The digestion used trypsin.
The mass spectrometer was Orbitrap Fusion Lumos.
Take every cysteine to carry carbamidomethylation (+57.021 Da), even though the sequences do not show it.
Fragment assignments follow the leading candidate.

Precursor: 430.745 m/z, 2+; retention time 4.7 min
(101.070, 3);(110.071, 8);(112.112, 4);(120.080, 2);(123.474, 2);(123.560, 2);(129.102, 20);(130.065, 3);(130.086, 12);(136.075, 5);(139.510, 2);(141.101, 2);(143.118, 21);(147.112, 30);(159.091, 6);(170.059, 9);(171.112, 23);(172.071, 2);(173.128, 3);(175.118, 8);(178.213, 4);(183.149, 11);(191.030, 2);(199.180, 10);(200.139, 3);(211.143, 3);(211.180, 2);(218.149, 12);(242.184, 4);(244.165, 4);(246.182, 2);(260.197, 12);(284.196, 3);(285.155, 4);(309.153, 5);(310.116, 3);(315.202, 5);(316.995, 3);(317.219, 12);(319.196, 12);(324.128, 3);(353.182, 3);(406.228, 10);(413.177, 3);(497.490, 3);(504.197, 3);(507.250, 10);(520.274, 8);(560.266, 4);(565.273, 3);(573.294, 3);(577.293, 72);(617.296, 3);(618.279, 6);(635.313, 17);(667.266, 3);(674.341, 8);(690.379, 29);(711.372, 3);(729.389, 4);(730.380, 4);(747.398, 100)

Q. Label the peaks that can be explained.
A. 747.398 (y(8)), 577.293 (y(6)), 147.112 (y(1)), 690.379 (y(7)), 171.112 (b(2)), 143.118 (a(2)), 129.102 (y(1)-H2O), 130.086 (y(1)-NH3), 218.149 (y(2)), 319.196 (y(3)), 406.228 (y(4)), 520.274 (y(5)), 729.389 (y(8)-H2O), 560.266 (y(6)-NH3), 285.155 (int. LGN), 284.196 (b(3)), 200.139 (y(2)-H2O), 172.071 (int. GN)

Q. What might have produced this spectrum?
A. LGLGNSTAK
P(correct): 0.99

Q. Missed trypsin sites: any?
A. No, none.

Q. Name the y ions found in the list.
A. y1, y2, y3, y4, y5, y6, y7 and y8.